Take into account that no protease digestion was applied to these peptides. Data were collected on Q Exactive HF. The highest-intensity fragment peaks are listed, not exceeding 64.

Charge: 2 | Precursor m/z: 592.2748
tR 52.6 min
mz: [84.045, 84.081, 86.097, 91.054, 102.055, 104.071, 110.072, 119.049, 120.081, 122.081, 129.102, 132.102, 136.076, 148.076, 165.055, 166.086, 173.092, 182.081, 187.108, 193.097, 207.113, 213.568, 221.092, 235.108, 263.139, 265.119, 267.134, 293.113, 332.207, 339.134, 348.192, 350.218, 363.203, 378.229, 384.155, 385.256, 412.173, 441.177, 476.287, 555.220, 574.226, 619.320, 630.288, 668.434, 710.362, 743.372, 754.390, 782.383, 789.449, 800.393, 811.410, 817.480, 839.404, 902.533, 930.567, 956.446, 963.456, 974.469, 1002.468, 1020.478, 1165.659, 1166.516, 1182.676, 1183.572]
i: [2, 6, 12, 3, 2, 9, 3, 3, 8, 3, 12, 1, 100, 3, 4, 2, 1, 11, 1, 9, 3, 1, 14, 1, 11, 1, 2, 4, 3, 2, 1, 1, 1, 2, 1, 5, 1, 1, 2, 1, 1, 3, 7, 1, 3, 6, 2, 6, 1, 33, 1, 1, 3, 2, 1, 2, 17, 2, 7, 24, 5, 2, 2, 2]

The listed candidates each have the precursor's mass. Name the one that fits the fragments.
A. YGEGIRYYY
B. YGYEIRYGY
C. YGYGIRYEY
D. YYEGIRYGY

C fits best.

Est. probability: 0.99
Labelled peaks: 136.076 (Imm-Y); 800.393 (y(6)); 1020.478 (y(8)); 963.456 (y(7)); 221.092 (b(2)); 86.097 (Imm-L/I); 182.081 (y(1)); 193.097 (a(2)); 630.288 (y(4)); 1002.468 (b(8)); 782.383 (y(6)-H2O); 743.372 (y(5)); 293.113 (y(2)-H2O); 710.362 (b(6)); 84.045 (Imm-E-H2O); 102.055 (Imm-E); 974.469 (a(8)); 384.155 (b(3)); 441.177 (b(4))